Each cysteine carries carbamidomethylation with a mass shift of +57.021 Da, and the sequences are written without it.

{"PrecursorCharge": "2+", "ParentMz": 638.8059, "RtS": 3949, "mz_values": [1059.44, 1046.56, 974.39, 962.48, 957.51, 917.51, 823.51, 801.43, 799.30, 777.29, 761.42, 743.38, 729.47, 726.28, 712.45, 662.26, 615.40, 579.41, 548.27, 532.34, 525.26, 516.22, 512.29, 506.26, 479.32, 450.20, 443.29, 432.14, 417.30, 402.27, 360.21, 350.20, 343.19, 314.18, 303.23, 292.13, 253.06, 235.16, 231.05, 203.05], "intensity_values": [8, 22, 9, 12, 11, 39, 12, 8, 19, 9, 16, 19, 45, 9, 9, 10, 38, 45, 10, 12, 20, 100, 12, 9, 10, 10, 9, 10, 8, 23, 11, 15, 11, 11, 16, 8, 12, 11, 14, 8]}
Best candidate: SE(me)EGMNVNVQR
Est. probability: 0.85
Runners-up: something else (0.15)
Calculated monoisotopic mass: 1275.5877 Da
Precursor error: +7.4 ppm
Intensity explained: 59%
Bonds covered: 8 of 10
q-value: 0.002
Fragment assignments: [(203.05, "a2"), (231.05, "b2"), (303.23, "y2"), (360.21, "b3"), (402.27, "y3"), (417.30, "b4"), (516.22, "y4"), (548.27, "b5"), (615.40, "y5"), (662.26, "b6"), (712.45, "y6-NH3"), (729.47, "y6"), (743.38, "b7-H2O"), (761.42, "b7"), (917.51, "y8"), (957.51, "b9-NH3"), (974.39, "b9"), (1046.56, "y9")]

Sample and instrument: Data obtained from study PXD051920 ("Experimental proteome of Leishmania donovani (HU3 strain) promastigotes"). The origin of the sample is Leishmania donovani. Sample conditions: strain: HU3; material: promastigote cells; time: mid-logarithmic growth phase; medium: RPMI with 10% fetal bovine serum and hemin. Protease used: trypsin. The instrument used was LTQ Orbitrap Velos. Expect fragment mass errors of up to 0.5 m/z.